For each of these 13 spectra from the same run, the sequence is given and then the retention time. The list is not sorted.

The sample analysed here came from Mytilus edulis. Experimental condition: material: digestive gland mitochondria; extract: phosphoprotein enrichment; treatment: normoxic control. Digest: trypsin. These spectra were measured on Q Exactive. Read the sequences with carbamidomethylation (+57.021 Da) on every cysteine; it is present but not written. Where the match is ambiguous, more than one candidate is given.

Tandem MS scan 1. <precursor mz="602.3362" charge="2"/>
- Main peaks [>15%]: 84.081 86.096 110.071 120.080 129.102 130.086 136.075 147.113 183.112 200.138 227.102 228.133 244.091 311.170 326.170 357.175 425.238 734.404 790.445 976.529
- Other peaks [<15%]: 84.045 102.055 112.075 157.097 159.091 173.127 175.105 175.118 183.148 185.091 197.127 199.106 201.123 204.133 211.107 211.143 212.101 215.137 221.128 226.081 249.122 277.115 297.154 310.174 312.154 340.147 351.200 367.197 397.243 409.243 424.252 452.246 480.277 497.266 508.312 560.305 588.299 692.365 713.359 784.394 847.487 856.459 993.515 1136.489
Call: LNEIPEVVYK - secure
Fragment assignments:
  147.113 y_1
  310.174 y_2
  409.243 y_3
  508.312 y_4
  734.404 y_6
  847.487 y_7
  424.252 y_7^2
  976.529 y_8
  228.133 b_2
  357.175 b_3
  129.102 y_1-18
  130.086 y_1-17
  211.107 b_2-17
  340.147 b_3-17
  452.246 b_4-18
  200.138 a_2
  183.148 int(IP-28)
  199.106 int(PE-28)
  211.143 int(IP)
  226.081 int(NE-18)
  227.102 int(PE)
  244.091 int(NE)
  326.170 int(PEV)
  425.238 int(PEVV)
  588.299 int(PEVVY)
  84.045 imm. E-18
  84.081 imm. K-17
  86.096 imm. L/I
  102.055 imm. E
  136.075 imm. Y
RT: 76.9 min

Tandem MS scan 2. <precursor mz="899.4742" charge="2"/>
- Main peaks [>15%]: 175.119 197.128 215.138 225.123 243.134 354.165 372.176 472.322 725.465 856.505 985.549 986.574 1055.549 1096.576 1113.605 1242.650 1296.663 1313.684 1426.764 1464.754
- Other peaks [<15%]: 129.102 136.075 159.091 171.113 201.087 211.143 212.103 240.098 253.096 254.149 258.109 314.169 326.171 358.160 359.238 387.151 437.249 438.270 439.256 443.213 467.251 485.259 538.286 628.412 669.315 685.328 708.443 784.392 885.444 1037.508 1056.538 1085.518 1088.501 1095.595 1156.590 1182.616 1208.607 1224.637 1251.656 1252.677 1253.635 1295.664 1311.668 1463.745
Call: EIEIAEQEMPGVIALR - secure
Fragment assignments:
  175.119 y_1
  359.238 y_3
  472.322 y_4
  628.412 y_6
  725.465 y_7
  856.505 y_8
  985.549 y_9
  1113.605 y_10
  1242.650 y_11
  1313.684 y_12
  1426.764 y_13
  243.134 b_2
  372.176 b_3
  485.259 b_4
  708.443 y_7-17
  1095.595 y_10-18
  1096.576 y_10-17
  1224.637 y_11-18
  1295.664 y_12-18
  1296.663 y_12-17
  225.123 b_2-18
  354.165 b_3-18
  467.251 b_4-18
  538.286 b_5-18
  215.138 a_2
  201.087 int(AE)
  240.098 int(EQ-18)
  254.149 int(PGV)
  258.109 int(EQ)
  314.169 int(EIA)
  387.151 int(EQE)
  438.270 int(PGVIA)
  443.213 int(EIAE)
RT: 115.5 min

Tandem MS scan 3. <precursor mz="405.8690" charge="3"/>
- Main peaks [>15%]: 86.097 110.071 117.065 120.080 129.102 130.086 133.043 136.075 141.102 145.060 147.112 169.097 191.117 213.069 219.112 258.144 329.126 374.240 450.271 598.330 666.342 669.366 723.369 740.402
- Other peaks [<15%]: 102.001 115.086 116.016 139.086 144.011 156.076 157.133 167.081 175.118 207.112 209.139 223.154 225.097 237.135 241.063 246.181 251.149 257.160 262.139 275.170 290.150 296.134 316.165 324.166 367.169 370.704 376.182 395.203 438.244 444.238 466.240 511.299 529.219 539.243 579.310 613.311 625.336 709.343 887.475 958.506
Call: CPAFAASHVQK - secure
Fragment assignments:
  147.112 y_1
  275.170 y_2
  374.240 y_3
  511.299 y_4
  598.330 y_5
  669.366 y_6
  740.402 y_7
  370.704 y_7^2
  887.475 y_8
  444.238 y_8^2
  958.506 y_9
  329.126 b_3
  129.102 y_1-18
  130.086 y_1-17
  257.160 y_2-18
  258.144 y_2-17
  529.219 b_5-18
  133.043 a_1
  141.102 int(PA-28)
  169.097 int(PA)
  191.117 int(AF-28)
  209.139 int(HV-28)
  219.112 int(AF)
  225.097 int(SH)
  237.135 int(HV)
  290.150 int(AFA)
  296.134 int(ASH)
  316.165 int(PAF)
  324.166 int(SHV)
  367.169 int(AASH)
  395.203 int(ASHV)
  110.071 imm. H
  120.080 imm. F
RT: 22.0 min

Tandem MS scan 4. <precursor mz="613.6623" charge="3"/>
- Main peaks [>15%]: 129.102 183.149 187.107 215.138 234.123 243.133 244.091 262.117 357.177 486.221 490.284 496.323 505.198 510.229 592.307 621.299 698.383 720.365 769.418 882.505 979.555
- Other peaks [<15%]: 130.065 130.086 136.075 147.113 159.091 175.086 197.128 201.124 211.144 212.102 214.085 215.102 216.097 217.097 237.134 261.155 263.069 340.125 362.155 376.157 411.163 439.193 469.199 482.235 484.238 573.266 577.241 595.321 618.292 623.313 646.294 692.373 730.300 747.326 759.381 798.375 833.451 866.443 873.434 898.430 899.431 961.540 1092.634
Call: NFNELEIPLASDHVLK - secure
Fragment assignments:
  147.113 y_1
  496.323 y_4
  698.383 y_6
  769.418 y_7
  882.505 y_8
  979.555 y_9
  490.284 y_9^2
  1092.634 y_10
  262.117 b_2
  376.157 b_3
  505.198 b_4
  618.292 b_5
  747.326 b_6
  129.102 y_1-18
  130.086 y_1-17
  961.540 y_9-18
  730.300 b_6-17
  234.123 a_2
  340.125 int(SDH)
  357.177 int(NEL)
  411.163 int(ASDH)
  439.193 int(SDHV)
  484.238 int(PLASD)
  486.221 int(NELE)
  621.299 int(PLASDH)
RT: 103.5 min

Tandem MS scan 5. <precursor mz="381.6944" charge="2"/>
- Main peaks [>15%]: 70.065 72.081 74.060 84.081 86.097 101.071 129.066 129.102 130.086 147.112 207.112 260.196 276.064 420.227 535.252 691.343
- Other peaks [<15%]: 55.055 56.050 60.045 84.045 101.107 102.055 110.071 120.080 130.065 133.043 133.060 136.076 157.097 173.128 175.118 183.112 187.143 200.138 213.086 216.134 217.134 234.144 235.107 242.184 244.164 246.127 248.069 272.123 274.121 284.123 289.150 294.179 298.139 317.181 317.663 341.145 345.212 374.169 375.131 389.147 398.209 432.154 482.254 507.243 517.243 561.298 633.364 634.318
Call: AGVDCIK - secure
Fragment assignments:
  147.112 y_1
  260.196 y_2
  420.227 y_3
  535.252 y_4
  634.318 y_5
  317.663 y_5^2
  691.343 y_6
  129.066 b_2
  129.102 y_1-18
  130.086 y_1-17
  242.184 y_2-18
  517.243 y_4-18
  101.071 a_2
  200.138 a_3
  157.097 int(GV)
  246.127 int(CI-28)
  248.069 int(DC-28)
  272.123 int(GVD)
  274.121 int(CI)
  276.064 int(DC)
  375.131 int(VDC)
  389.147 int(DCI)
  432.154 int(GVDC)
  72.081 imm. V
  84.081 imm. K-17
  86.097 imm. L/I
  101.107 imm. K
  133.043 imm. C(cam)
RT: 24.3 min

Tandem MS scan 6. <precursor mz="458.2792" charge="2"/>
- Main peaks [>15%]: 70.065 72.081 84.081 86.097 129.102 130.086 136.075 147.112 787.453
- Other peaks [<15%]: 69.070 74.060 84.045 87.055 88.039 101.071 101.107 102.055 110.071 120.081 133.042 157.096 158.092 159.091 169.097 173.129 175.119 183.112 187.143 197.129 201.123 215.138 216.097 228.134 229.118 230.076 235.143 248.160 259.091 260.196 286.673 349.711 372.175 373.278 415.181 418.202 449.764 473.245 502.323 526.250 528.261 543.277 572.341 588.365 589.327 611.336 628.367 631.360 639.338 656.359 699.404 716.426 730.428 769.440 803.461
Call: KGVEEIIK - secure
Fragment assignments:
  147.112 y_1
  260.196 y_2
  373.278 y_3
  502.323 y_4
  631.360 y_5
  730.428 y_6
  787.453 y_7
  543.277 b_5
  656.359 b_6
  769.440 b_7
  129.102 y_1-18
  130.086 y_1-17
  169.097 b_2-17
  526.250 b_5-17
  639.338 b_6-17
  101.107 a_1
  628.367 a_6
  449.764 precursor-17^2
  157.096 int(GV)
  201.123 int(VE-28)
  229.118 int(VE)
  259.091 int(EE)
  372.175 int(EEI)
  415.181 int(GVEE)
  72.081 imm. V
  84.045 imm. E-18
  84.081 imm. K-17
  86.097 imm. L/I
  102.055 imm. E
RT: 36.3 min

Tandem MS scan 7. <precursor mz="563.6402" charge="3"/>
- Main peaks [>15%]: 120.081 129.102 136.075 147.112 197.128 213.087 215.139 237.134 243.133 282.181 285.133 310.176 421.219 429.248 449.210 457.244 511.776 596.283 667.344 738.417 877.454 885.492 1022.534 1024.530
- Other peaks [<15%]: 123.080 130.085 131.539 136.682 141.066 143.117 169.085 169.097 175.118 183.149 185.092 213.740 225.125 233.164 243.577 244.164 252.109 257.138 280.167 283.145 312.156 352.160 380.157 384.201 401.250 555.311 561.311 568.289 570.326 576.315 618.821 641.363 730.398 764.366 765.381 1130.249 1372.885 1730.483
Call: ELLPDVHFPAIFYK - secure
Fragment assignments:
  147.112 y_1
  310.176 y_2
  457.244 y_3
  570.326 y_4
  641.363 y_5
  738.417 y_6
  885.492 y_7
  1022.534 y_8
  511.776 y_8^2
  561.311 y_9^2
  618.821 y_10^2
  667.344 y_11^2
  243.133 b_2
  568.289 b_5
  129.102 y_1-18
  130.085 y_1-17
  225.125 b_2-18
  215.139 a_2
  169.097 int(PA)
  185.092 int(PD-28)
  213.087 int(PD)
  237.134 int(VH)
  257.138 int(HF-28)
  282.181 int(PAI)
  285.133 int(HF)
  312.156 int(PDV)
  352.160 int(DVH)
  384.201 int(VHF)
  429.248 int(FPAI)
  449.210 int(PDVH)
  596.283 int(PDVHF)
  120.081 imm. F
  136.075 imm. Y
RT: 131.3 min

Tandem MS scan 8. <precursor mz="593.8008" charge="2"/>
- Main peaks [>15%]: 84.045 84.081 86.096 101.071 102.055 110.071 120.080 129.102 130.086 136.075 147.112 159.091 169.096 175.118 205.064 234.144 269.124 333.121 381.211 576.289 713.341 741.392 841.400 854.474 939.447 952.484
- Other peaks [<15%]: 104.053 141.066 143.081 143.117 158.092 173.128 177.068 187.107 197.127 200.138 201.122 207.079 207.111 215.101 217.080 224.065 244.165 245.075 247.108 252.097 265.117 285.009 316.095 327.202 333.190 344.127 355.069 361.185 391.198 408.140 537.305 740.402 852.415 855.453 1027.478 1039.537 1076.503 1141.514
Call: M[Oxidation]GQLFGGVFSK - secure
Fragment assignments:
  147.112 y_1
  234.144 y_2
  381.211 y_3
  537.305 y_5
  741.392 y_7
  854.474 y_8
  205.064 b_2
  333.121 b_3
  129.102 y_1-18
  130.086 y_1-17
  141.066 b_2-64
  269.124 b_3-64
  316.095 b_3-17
  177.068 a_2
  361.185 int(FGGV)
  391.198 int(GVFS)
  84.045 imm. Q-17
  84.081 imm. K-17
  86.096 imm. L/I
  101.071 imm. Q
  104.053 imm. M
  120.080 imm. F
Probably co-isolated: VDEYMNWQHWNTR, charge 3, m/z 593.59; its peaks: y_1 175.118, b_2 215.101, y_4 576.289, y_5 713.341, y_6 841.400, y_7 1027.478
RT: 89.8 min

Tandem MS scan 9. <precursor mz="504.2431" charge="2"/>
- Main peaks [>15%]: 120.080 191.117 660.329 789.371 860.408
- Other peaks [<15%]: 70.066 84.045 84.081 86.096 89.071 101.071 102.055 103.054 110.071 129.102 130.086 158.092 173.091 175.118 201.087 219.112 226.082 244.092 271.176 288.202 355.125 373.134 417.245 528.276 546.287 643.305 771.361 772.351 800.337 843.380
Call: FAENEELR - secure
Fragment assignments:
  175.118 y_1
  288.202 y_2
  417.245 y_3
  546.287 y_4
  660.329 y_5
  789.371 y_6
  860.408 y_7
  219.112 b_2
  158.092 y_1-17
  271.176 y_2-17
  528.276 y_4-18
  643.305 y_5-17
  771.361 y_6-18
  772.351 y_6-17
  843.380 y_7-17
  191.117 a_2
  173.091 int(AE-28)
  201.087 int(AE)
  226.082 int(EN-18)
  244.092 int(EN)
  355.125 int(ENE-18)
  373.134 int(ENE)
  84.045 imm. E-18
  86.096 imm. L/I
  102.055 imm. E
  120.080 imm. F
RT: 43.7 min

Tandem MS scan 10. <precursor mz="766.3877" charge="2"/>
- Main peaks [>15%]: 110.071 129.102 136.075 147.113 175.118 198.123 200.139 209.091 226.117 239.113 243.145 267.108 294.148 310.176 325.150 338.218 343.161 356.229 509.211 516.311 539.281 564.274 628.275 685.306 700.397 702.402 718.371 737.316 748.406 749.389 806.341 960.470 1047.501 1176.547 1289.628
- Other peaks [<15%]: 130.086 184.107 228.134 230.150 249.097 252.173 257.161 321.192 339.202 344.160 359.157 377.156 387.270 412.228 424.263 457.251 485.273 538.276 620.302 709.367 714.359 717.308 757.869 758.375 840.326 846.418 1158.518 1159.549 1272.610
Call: NKLESNQSDEIVR - secure
Fragment assignments:
  175.118 y_1
  387.270 y_3
  516.311 y_4
  718.371 y_6
  960.470 y_8
  1047.501 y_9
  1176.547 y_10
  1289.628 y_11
  709.367 y_12^2
  243.145 b_2
  356.229 b_3
  485.273 b_4
  257.161 y_2-17
  1272.610 y_11-17
  226.117 b_2-17
  338.218 b_3-18
  339.202 b_3-17
  757.869 precursor-17^2
  758.375 precursor-17^2 13C
RT: 32.2 min

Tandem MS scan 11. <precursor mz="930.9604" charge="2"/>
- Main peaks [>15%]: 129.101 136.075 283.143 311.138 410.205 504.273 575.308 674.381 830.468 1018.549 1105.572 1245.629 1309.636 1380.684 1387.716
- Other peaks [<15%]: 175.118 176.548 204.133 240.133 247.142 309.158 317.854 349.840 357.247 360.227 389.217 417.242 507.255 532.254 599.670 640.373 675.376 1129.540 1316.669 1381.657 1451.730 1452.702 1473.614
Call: YFVAAGM[Oxidation]SSTGVVASGGVGK - secure
Fragment assignments:
  204.133 y_2
  360.227 y_4
  417.242 y_5
  504.273 y_6
  575.308 y_7
  674.381 y_8
  830.468 y_10
  1018.549 y_12
  1105.572 y_13
  1309.636 y_15
  1380.684 y_16
  1451.730 y_17
  311.138 b_2
  410.205 b_3
  129.101 y_1-18
  1316.669 y_16-64
  1387.716 y_17-64
  283.143 a_2
  247.142 int(FV)
  389.217 int(FVAA)
  136.075 imm. Y
RT: 68.2 min

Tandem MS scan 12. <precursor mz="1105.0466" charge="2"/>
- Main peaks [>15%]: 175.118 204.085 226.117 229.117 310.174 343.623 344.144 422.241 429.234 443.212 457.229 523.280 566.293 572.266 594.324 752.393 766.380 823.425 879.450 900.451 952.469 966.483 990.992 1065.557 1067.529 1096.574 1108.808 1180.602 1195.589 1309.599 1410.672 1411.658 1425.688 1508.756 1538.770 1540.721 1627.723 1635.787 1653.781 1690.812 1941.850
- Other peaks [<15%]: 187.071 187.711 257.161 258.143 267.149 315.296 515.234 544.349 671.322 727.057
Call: LDDLVDKTEDLEASAATFQK - secure
Fragment assignments:
  422.241 y_3
  523.280 y_4
  594.324 y_5
  752.393 y_7
  823.425 y_8
  952.469 y_9
  1065.557 y_10
  1410.672 y_13
  1538.770 y_14
  1653.781 y_15
  990.992 y_18^2
  229.117 b_2
  344.144 b_3
  457.229 b_4
  671.322 b_6
  257.161 y_2-18
  258.143 y_2-17
  1635.787 y_15-18
  429.234 a_4
  443.212 int(DDLV)
Probably co-isolated: FFSSNSDTEQTSLAEYVER, charge 2, m/z 1105.50; its peaks: y_1 175.118, y_4 566.293, y_7 879.450, y_8 966.483, y_9 1067.529, y_10 1195.589, y_12 1425.688
RT: 110.9 min

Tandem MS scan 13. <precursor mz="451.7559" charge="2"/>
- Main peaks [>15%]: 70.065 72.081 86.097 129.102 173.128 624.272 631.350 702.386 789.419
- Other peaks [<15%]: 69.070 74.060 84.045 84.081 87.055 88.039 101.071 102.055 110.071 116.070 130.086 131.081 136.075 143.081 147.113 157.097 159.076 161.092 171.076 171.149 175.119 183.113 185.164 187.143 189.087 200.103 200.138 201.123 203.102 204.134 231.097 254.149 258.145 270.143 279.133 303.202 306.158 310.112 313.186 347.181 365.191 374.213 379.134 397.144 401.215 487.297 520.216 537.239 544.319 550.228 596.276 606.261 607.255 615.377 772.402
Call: ISASGLQAR - secure
Fragment assignments:
  175.119 y_1
  374.213 y_3
  487.297 y_4
  544.319 y_5
  631.350 y_6
  702.386 y_7
  789.419 y_8
  201.123 b_2
  183.113 b_2-18
  254.149 b_3-18
  173.128 a_2
  131.081 int(SA-28)
  159.076 int(SA)
  200.103 int(QA)
  258.145 int(SGL)
  313.186 int(LQA)
  84.045 imm. Q-17
  86.097 imm. L/I
  101.071 imm. Q
RT: 31.9 min